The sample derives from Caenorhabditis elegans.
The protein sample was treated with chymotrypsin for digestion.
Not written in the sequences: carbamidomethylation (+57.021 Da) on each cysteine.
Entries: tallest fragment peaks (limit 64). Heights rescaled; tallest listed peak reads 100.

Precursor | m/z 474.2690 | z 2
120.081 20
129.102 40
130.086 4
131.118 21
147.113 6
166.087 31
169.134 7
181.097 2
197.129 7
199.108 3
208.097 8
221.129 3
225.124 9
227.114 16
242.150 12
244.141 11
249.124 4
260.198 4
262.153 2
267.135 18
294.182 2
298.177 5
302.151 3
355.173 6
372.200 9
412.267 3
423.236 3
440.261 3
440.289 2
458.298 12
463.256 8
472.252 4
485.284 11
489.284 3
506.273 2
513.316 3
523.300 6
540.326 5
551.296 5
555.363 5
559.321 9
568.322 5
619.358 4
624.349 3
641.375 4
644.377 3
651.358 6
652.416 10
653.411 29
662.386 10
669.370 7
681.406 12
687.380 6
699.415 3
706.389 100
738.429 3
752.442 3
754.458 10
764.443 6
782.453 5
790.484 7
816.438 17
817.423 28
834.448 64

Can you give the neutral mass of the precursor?
The calculation (m/z − 1.00728) × 2 returns 946.523 Da.

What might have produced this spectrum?
1. IQSRPVTF - 0.99

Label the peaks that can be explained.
[(120.08, "immonium F"), (166.09, "y1"), (169.13, "PV-CO internal"), (197.13, "PV internal"), (225.12, "b2-NH3"), (242.15, "b2"), (244.14, "SR internal"), (249.12, "y2-H2O"), (267.14, "y2"), (298.18, "PVT internal"), (372.20, "QSR internal"), (440.26, "SRPV internal"), (463.26, "y4"), (485.28, "b4"), (619.36, "y5"), (653.41, "a6"), (681.41, "b6"), (706.39, "y6"), (754.46, "a7"), (764.44, "b7-H2O"), (782.45, "b7"), (816.44, "y7-H2O"), (817.42, "y7-NH3"), (834.45, "y7")]

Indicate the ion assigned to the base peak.
At m/z 706.389: y6, corresponding to the last 6 residues (SRPVTF), charge 1+.

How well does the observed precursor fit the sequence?
Expected m/z 474.2691; deviation -0.2 ppm.

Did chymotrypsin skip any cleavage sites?
None present.

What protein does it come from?
Vitellogenin-6 (vit-6, P18948), residues 973 to 980.